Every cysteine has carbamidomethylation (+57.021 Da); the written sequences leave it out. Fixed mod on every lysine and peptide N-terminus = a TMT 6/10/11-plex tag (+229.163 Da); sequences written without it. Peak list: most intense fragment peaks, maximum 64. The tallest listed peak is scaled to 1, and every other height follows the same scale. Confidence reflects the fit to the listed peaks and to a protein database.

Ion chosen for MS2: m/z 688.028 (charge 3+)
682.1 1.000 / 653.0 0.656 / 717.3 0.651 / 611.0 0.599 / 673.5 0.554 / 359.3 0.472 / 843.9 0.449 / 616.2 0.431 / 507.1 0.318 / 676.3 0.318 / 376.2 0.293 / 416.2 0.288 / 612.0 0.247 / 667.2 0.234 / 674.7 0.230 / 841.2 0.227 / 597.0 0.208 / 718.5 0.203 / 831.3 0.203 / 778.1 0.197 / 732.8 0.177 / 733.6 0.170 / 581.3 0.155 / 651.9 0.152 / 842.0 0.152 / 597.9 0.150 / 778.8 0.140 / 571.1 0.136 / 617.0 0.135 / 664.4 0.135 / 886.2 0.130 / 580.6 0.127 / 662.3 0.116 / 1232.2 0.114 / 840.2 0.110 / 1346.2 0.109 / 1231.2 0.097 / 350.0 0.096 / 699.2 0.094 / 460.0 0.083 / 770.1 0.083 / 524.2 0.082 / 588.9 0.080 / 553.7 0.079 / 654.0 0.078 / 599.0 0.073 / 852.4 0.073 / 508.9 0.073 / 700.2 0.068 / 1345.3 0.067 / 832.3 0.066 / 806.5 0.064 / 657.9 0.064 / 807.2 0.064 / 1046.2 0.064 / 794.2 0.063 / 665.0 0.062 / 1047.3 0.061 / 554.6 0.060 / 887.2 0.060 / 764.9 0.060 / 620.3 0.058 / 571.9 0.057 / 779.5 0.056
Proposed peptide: ELVEGECGGANPLMK (prob. 99%)
Elemental formula: C82[13C]8H150N20[15N]2O28S2 | Intensity explained: 46% | Bond coverage: 9 of 14 | Protein's organism: Mus musculus
Fragment ions: 359.3 y4++ or b1; 376.2 y1; 416.2 y5++; 507.1 y2; 508.9 y8++; 524.2 b7++; 588.9 y9++; 616.2 b10++; 620.3 y3; 653.0 y10++; 664.4 b11-H2O++; 673.5 b11++; 717.3 y4; 718.5 y4 isotope; 778.1 b13++; 831.3 y5; 832.3 y5 isotope; 843.9 b14++; 852.4 y14++; 886.2 b6; 887.2 b6 isotope; 1046.2 b7

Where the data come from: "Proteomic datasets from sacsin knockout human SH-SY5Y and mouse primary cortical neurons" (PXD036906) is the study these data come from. The specimen is from Mus musculus. Digestion was done with trypsin. These are CID spectra. MS2 resolution: low (0.5 m/z tolerance).